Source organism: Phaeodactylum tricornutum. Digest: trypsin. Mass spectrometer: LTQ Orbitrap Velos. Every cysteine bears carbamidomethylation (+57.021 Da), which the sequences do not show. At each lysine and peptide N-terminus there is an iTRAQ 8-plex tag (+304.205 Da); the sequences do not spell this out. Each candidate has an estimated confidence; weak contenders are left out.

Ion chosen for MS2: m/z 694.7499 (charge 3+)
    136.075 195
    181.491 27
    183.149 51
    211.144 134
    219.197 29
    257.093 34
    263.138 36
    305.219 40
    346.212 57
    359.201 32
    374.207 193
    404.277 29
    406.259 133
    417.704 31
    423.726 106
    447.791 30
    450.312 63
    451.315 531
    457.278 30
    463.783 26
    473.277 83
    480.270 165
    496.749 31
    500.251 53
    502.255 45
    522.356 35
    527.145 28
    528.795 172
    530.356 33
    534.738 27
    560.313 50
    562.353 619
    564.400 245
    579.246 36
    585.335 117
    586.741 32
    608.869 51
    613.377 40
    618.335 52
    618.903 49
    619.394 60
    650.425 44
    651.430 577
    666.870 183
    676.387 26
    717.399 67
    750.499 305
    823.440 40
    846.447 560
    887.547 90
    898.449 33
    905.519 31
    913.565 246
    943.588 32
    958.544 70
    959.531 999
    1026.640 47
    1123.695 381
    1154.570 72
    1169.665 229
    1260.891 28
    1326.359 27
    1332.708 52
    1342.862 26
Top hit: TPDVEIPLYVSLK
How sure: very strong, 99%
PTMs: only the fixed ones
Elemental formula: C83[13C]14H160N20[15N]2O27
Bond coverage: 11 of 12
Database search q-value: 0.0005
Protein: J domain-containing protein (PHATRDRAFT_18036, B7FRV0)
Organism: Phaeodactylum tricornutum
Measured neutral mass: 2081.228 Da
Order not shown by the fragments: P2-D3
Ion assignments:
    136.075 195 (imm Y)
    181.491 27 (?)
    183.149 51 (int IP-CO)
    211.144 134 (int IP)
    219.197 29 (?)
    257.093 34 (?)
    263.138 36 (int YV)
    305.219 40 (?)
    346.212 57 (?)
    359.201 32 (?)
    374.207 193 (int PLY)
    404.277 29 (?)
    406.259 133 (b1)
    417.704 31 (?)
    423.726 106 (?)
    447.791 30 (?)
    450.312 63 (?)
    451.315 531 (y1)
    457.278 30 (y5^2)
    463.783 26 (?)
    473.277 83 (int PLYV)
    480.270 165 (?)
    496.749 31 (?)
    500.251 53 (?)
    502.255 45 (?)
    522.356 35 (?)
    527.145 28 (?)
    528.795 172 (?)
    530.356 33 (?)
    534.738 27 (?)
    560.313 50 (?)
    562.353 619 (y7^2)
    564.400 245 (y2)
    579.246 36 (?)
    585.335 117 (?)
    586.741 32 (?)
    608.869 51 (?)
    613.377 40 (?)
    618.335 52 (b3)
    618.903 49 (?)
    619.394 60 (?)
    650.425 44 (?)
    651.430 577 (y3)
    666.870 183 (?)
    676.387 26 (?)
    717.399 67 (b4)
    750.499 305 (y4)
    823.440 40 (?)
    846.447 560 (b5)
    887.547 90 (?)
    898.449 33 (?)
    905.519 31 (?)
    913.565 246 (y5)
    943.588 32 (?)
    958.544 70 (?)
    959.531 999 (b6)
    1026.640 47 (y6)
    1123.695 381 (y7)
    1154.570 72 (?)
    1169.665 229 (b8)
    1260.891 28 (?)
    1326.359 27 (?)
    1332.708 52 (?)
    1342.862 26 (?)